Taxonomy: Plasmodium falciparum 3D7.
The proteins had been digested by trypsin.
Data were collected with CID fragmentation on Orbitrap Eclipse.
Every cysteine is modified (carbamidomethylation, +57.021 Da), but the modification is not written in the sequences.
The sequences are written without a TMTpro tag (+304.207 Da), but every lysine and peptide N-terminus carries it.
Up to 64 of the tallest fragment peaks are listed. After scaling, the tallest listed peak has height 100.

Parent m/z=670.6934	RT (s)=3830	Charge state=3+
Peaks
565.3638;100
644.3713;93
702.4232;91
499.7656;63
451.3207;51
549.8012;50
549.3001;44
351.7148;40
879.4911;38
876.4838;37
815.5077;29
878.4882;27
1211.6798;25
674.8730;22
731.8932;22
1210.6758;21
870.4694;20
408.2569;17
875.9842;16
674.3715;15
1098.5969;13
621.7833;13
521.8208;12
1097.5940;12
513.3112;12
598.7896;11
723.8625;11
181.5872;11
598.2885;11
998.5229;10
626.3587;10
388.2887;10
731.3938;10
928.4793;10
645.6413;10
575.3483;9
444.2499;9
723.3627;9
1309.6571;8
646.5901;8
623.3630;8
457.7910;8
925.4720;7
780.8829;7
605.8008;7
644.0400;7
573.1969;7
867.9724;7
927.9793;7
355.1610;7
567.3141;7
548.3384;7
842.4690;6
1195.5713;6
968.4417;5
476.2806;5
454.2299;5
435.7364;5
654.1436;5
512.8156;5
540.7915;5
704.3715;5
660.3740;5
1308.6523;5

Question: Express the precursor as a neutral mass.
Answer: It comes to 2009.058 Da, via (m/z − 1.00728) × 3.

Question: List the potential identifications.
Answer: GNVS(ph)PEQVIHNK
Confidence: 99%

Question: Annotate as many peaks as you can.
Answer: 565.36 -> y2, 644.37 -> b4-H3PO4, 702.42 -> y3, 451.32 -> y1, 351.71 -> y3²⁺, 815.51 -> y4, 1211.68 -> b9-H3PO4 M+1, 674.87 -> b10-H3PO4²⁺ M+1, 1210.68 -> b9-H3PO4, 870.47 -> b6-H3PO4, 408.26 -> y4²⁺, 674.37 -> b10-H3PO4²⁺, 1098.60 -> b8-H3PO4 M+1, 521.82 -> y6²⁺, 1097.59 -> b8-H3PO4, 513.31 -> y6-NH3²⁺, 723.86 -> b10²⁺ M+1, 998.52 -> b7-H3PO4, 626.36 -> y8-NH3²⁺, 731.39 -> b11-H3PO4²⁺, 575.35 -> b3, 723.36 -> b10²⁺, 457.79 -> y5²⁺, 355.16 -> int(PEQ), 567.31 -> int(PEQVI), 548.34 -> y2-NH3, 1195.57 -> b8, 968.44 -> b6, 476.28 -> b2, 454.23 -> int(PEQV), 704.37 -> int(PEQVIH), 1308.65 -> b9

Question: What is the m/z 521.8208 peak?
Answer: m/z: 521.8208 | Ion: y6²⁺ | Description: the last 6 residues (QVIHNK), charge 2+

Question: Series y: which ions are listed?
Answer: y1, y2, y3, y4, y5 and y6.